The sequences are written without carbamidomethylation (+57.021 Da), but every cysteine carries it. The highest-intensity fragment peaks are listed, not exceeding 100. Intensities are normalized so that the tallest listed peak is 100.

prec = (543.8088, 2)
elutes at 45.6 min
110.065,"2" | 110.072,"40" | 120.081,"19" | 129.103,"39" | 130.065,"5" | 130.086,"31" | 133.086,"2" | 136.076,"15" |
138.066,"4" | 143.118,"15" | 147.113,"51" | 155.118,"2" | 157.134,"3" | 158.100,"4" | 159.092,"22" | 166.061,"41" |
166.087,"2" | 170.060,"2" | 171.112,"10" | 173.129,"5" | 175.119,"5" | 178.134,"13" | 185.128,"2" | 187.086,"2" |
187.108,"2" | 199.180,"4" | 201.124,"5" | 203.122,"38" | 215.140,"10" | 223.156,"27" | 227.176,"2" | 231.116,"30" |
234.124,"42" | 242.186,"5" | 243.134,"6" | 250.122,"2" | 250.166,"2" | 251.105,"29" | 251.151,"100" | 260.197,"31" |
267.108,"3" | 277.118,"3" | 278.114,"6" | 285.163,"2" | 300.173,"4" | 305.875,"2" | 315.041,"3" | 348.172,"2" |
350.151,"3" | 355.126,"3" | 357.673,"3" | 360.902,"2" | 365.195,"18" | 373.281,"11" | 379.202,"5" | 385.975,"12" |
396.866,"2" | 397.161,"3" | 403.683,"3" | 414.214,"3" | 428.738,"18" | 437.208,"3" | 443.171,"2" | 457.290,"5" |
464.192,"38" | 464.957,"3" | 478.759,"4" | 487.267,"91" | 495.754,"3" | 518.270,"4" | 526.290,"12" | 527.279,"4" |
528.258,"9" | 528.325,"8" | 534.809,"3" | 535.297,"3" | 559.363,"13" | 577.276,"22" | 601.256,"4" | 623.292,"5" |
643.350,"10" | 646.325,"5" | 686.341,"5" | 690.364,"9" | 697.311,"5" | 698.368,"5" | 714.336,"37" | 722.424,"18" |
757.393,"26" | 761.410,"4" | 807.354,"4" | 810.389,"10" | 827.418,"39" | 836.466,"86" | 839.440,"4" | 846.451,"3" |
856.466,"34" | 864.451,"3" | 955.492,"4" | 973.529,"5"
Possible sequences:
* LHNYWLLK, probability 99%
Monoisotopic mass: 1085.6022 Da; Intensity explained: 61%; Backbone bonds with an ion: 7 of 7; Species: Homo sapiens
What each peak is:
251.151,b2
487.267,y7^2
836.466,y6
147.113,y1
110.072,imm(H)
129.103,y1-H2O
827.418,b6
464.192,int(NYW)
714.336,b5
260.197,y2
130.086,y1-NH3
223.156,a2
577.276,int(NYWL)
159.092,imm(W)
365.195,b3
722.424,y5
136.076,imm(Y)
559.363,y4
373.281,y3
810.389,b6-NH3
528.258,b4
278.114,int(NY)
686.341,a5
242.186,y2-H2O
973.529,y7
697.311,b5-NH3
478.759,y7-NH3^2
300.173,int(WL)
199.180,int(LL-CO)
601.256,int(HNYW)
534.809,precursor-H2O^2
350.151,int(YW)
535.297,precursor-NH3^2
357.673,b5^2
414.214,b6^2
348.172,b3-NH3
227.176,int(LL)

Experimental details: Derived from Homo sapiens. Protein digestion was performed with trypsin. MS/MS fragmentation: HCD.